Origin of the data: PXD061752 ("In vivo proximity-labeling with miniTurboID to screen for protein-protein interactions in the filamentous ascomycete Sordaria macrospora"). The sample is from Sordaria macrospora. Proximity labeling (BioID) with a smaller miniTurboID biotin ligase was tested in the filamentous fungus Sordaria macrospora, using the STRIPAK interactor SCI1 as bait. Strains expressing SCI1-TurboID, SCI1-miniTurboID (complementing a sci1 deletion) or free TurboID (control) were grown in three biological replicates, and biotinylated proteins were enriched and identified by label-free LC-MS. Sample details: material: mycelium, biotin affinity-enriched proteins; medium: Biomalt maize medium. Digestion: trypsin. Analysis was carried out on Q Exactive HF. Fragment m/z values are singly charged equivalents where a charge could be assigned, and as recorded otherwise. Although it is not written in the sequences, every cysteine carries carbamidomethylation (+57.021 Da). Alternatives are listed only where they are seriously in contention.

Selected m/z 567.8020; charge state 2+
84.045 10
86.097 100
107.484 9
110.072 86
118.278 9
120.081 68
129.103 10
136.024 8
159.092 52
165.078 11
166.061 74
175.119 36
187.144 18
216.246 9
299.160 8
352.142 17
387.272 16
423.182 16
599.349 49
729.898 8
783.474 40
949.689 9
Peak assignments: 175.119 y1 +R, 387.272 y3 +VL, 599.349 y5 +PD, 783.474 y7 +AL, 166.061 b1 +(fo)-H, 352.142 b2 +W, 423.182 b3 +A, 86.097 immonium L/I, 110.072 immonium H, 159.092 immonium W
Candidate peptides: {"(fo)-HWALPDVLR": "85%"}
Molecular formula: C53H79N15O13; Calculated monoisotopic mass: 1133.5982 Da; Matched intensity: 73%; Backbone bonds with an ion: 6 of 8